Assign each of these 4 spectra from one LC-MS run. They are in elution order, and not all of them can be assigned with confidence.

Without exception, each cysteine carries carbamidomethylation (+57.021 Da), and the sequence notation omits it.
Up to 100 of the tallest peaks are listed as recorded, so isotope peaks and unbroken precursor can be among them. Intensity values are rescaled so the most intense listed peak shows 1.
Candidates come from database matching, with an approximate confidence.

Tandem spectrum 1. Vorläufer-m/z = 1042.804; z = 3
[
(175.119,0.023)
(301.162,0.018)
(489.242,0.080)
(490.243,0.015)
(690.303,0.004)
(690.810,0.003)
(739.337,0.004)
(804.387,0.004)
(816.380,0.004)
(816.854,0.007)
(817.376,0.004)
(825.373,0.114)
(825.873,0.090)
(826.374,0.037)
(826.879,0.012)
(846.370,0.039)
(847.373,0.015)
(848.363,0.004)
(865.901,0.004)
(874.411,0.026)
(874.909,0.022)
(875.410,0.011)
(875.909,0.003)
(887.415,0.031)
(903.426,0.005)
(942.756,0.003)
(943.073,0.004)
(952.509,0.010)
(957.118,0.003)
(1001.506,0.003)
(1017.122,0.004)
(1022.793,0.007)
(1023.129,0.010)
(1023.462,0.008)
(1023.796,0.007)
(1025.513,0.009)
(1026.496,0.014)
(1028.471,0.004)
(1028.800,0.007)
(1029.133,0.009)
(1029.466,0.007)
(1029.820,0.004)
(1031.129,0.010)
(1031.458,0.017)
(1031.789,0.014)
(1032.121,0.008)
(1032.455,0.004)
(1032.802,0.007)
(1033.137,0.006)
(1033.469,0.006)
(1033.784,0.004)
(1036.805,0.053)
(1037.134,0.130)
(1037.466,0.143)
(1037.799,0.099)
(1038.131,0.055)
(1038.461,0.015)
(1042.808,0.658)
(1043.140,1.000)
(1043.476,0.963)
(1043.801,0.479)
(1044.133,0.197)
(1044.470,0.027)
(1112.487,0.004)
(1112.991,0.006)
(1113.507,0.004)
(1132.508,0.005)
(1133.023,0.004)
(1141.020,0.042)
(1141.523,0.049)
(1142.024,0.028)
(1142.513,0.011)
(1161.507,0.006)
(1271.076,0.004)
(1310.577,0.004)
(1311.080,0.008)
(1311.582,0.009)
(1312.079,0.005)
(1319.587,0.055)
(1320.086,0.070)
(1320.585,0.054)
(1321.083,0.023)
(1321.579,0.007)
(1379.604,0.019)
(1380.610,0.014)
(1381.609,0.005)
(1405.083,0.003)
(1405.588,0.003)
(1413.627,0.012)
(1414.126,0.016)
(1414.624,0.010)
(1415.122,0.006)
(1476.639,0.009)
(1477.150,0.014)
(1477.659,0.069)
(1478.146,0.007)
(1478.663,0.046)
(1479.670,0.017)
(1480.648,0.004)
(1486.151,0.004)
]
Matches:
* GSRPHSHGSPPHAGDGGRPPHSDNQDGQER (0.99)
PTMs: none; Chemical formula: C125H188N50O46; Share of listed intensity explained: 90%; Neutral mass: 3125.390 Da; Order not shown by the fragments: S2-R3, P4-G8, P10-D15, G16-R18, P19-D23, N24-D26, G27-E29
Annotated peaks: 175.119 y1, 489.242 y4, 846.370 y7, 1379.604 y12, 690.303 y12^2+, 825.373 y15^2+, 1112.487 y21^2+, 1413.627 y27^2+, 942.756 y27^3+, 1023.796 y29^3+, 301.162 b3, 816.380 b8, 903.426 b9, 1477.659 b15, 739.337 b15^2+, 874.411 b18^2+, 1141.020 b23^2+, 1319.587 b26^2+, 1476.639 b29^2+, 816.854 y15-NH3^2+, 865.901 b18-NH3^2+, 1132.508 b23-NH3^2+, 1310.577 b26-H2O^2+, 1311.080 b26-NH3^2+, 1036.805 p-H2O^3+, 1037.134 p-NH3^3+, 1042.808 p^3+, 490.243 y4 13C, 690.810 y12^2+ 13C, 825.873 y15^2+ 13C, 826.374 y15^2+ 13C2, 826.879 y15^2+ 13C3, 847.373 y7 13C, 874.909 b18^2+ 13C, 875.410 b18^2+ 13C2, 875.909 b18^2+ 13C3, 1037.466 p-NH3^3+ 13C, 1037.799 p-NH3^3+ 13C2, 1038.131 p-NH3^3+ 13C3, 1043.140 p^3+ 13C, 1043.476 p^3+ 13C2, 1043.801 p^3+ 13C3, 1112.991 y21^2+ 13C, 1141.523 b23^2+ 13C, 1142.024 b23^2+ 13C2, 1311.582 b26-NH3^2+ 13C, 1312.079 b26-NH3^2+ 13C2, 1320.086 b26^2+ 13C, 1320.585 b26^2+ 13C2, 1321.083 b26^2+ 13C3, 1380.610 y12 13C, 1381.609 y12 13C2, 1414.126 y27^2+ 13C, 1414.624 y27^2+ 13C2, 1415.122 y27^2+ 13C3, 1477.150 b29^2+ 13C, 1478.663 b15 13C, 1479.670 b15 13C2

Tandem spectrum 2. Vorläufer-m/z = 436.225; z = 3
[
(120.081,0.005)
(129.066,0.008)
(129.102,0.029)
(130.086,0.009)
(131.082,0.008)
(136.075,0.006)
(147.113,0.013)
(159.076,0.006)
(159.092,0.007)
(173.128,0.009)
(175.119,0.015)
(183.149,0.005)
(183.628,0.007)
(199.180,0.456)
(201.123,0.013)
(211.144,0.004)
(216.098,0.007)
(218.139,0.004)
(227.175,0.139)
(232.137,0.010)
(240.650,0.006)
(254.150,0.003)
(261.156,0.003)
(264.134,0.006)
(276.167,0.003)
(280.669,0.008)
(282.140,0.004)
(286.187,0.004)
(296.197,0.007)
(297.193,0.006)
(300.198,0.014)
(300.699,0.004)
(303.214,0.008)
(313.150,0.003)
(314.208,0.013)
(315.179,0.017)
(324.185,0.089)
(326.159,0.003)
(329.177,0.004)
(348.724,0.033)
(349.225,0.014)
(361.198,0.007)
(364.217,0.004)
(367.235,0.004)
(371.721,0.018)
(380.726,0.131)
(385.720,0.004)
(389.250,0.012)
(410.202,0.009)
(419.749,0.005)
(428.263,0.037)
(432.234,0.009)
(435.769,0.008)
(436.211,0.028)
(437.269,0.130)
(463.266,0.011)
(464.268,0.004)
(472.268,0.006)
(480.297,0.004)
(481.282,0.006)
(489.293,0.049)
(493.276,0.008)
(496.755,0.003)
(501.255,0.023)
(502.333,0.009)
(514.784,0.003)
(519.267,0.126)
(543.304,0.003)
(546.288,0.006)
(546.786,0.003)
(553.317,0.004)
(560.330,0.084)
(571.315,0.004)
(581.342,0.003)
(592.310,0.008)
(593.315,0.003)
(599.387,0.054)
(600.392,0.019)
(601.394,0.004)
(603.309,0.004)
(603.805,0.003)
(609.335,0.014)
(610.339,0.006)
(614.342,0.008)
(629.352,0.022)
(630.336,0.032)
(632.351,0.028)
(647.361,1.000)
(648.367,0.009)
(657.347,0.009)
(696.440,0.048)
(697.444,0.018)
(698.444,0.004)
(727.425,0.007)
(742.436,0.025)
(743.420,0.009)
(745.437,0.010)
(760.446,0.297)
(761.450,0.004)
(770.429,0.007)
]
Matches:
* TNVRVPM(ox)MTNK (0.35)
* TNVRVPMM(ox)TNK (0.25)
The fragments leave the site open.
Neutral mass: 1305.653 Da
Annotated peaks for the leading candidate: 147.113 y1, 261.156 y2, 131.082 y2^2+, 496.755 y8^2+, 546.288 y9^2+, 603.309 y10^2+, 216.098 b2, 129.102 y1-H2O, 130.086 y1-NH3, 571.315 y10-CH4SO^2+, 553.317 b5-NH3, 546.786 y9^2+ 13C, 603.805 y10^2+ 13C

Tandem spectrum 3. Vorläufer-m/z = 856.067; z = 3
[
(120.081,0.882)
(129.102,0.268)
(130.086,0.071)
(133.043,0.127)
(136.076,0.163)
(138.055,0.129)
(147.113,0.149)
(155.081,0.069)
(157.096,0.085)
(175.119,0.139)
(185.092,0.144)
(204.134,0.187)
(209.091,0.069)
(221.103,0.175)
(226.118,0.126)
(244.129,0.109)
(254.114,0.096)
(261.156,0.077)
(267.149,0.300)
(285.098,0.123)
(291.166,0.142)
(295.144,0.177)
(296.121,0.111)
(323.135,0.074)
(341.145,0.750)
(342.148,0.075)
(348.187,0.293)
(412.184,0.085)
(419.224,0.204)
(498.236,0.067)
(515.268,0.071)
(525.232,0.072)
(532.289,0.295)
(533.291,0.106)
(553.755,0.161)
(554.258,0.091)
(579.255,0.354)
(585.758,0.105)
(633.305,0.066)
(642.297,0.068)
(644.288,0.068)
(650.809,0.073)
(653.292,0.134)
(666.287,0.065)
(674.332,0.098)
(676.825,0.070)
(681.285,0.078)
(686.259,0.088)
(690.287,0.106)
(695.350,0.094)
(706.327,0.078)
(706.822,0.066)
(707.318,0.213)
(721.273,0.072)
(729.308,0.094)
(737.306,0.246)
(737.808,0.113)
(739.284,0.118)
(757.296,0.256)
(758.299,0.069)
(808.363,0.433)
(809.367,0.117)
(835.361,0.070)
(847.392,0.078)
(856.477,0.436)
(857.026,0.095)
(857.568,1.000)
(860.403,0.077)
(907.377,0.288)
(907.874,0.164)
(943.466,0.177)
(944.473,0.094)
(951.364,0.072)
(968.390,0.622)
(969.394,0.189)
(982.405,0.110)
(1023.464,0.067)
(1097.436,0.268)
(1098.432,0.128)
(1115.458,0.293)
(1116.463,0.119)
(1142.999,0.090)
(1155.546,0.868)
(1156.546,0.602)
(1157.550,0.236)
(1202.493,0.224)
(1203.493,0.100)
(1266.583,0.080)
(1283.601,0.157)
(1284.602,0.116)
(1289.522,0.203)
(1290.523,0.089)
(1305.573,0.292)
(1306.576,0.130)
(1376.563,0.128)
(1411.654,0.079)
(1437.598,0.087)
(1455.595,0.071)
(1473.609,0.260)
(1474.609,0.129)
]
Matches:
* RGGKDSQMYM(ox)IQPDTFYPPYR (0.98)
PTMs: oxidation on M10; Chemical formula: C114H168N30O34S2; Share of listed intensity explained: 29%; Neutral mass: 2565.179 Da; Order not shown by the fragments: R1-M8, P13-D14, T15-F16, P18-Y20
Annotated peaks: 175.119 y1, 532.289 y4, 695.350 y5, 943.466 y7, 1155.546 y9, 860.403 b8, 1023.464 b9, 585.758 b10^2+, 642.297 b11^2+, 1411.654 b12, 706.327 b12^2+, 633.305 y10-H2O^2+, 1283.601 p^2+, 341.145 QPD internal, 412.184 TFY internal, 120.081 imm F, 136.076 imm Y, 342.148 QPD internal 13C, 533.291 y4 13C, 944.473 y7 13C, 1156.546 y9 13C, 1157.550 y9 13C2

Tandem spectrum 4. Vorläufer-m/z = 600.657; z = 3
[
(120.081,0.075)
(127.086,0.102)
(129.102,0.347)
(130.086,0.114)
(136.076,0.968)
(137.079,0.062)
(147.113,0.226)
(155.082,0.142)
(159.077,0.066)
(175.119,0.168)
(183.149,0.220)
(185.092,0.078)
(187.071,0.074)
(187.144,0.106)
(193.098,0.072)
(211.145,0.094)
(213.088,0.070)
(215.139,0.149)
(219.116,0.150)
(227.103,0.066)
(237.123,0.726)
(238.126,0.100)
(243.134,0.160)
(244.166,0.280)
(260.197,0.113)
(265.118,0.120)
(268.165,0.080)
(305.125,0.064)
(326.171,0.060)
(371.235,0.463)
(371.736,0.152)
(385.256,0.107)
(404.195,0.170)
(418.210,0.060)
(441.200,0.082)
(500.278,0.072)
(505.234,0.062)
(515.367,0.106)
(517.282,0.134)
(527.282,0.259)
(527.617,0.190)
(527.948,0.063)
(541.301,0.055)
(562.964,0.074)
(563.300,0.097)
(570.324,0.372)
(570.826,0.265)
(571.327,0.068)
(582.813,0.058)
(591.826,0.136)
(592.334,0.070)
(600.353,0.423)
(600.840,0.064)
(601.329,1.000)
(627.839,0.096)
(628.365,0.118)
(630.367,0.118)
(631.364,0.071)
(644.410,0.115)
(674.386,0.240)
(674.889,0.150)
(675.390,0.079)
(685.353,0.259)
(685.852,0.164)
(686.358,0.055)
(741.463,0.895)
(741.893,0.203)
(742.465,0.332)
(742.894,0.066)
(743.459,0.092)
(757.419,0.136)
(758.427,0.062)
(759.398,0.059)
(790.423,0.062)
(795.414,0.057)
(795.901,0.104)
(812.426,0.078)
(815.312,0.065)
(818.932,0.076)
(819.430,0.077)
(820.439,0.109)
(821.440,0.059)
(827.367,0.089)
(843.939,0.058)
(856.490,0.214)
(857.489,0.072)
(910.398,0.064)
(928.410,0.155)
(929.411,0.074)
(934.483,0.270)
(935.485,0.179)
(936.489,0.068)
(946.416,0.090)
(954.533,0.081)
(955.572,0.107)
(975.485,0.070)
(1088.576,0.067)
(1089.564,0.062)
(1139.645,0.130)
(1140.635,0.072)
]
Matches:
* LPGSEEMTTLPEVLKR (0.99)
PTMs: none; Chemical formula: C78H134N20O26S; Share of listed intensity explained: 22%; Neutral mass: 1798.949 Da; Order not shown by the fragments: S4-T9, V13-K15
Annotated peaks: 175.119 y1, 515.367 y4, 644.410 y5, 741.463 y6, 371.235 y6^2+, 795.414 y14^2+, 843.939 y15^2+, 562.964 y15^3+, 211.145 b2, 268.165 b3, 946.416 b9, 827.367 b8-H2O, 928.410 b9-H2O, 183.149 a2, 326.171 PEV internal, 371.736 y6^2+ 13C, 563.300 y15^3+ 13C, 742.465 y6 13C, 929.411 b9-H2O 13C
Probable co-eluting peptide: YGPLDDPSVVEKDLPR [z=3] - 385.256 y3, 757.419 y6, 856.490 y7, 1139.645 y10

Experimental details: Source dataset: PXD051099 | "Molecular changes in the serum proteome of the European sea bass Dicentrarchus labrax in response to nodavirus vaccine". organism=Dicentrarchus labrax. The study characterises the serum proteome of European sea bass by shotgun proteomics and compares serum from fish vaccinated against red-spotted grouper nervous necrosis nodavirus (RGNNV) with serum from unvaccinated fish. The sample: material: blood serum. Protein cleavage by trypsin. The mass spectrometer was Orbitrap Exploris 480.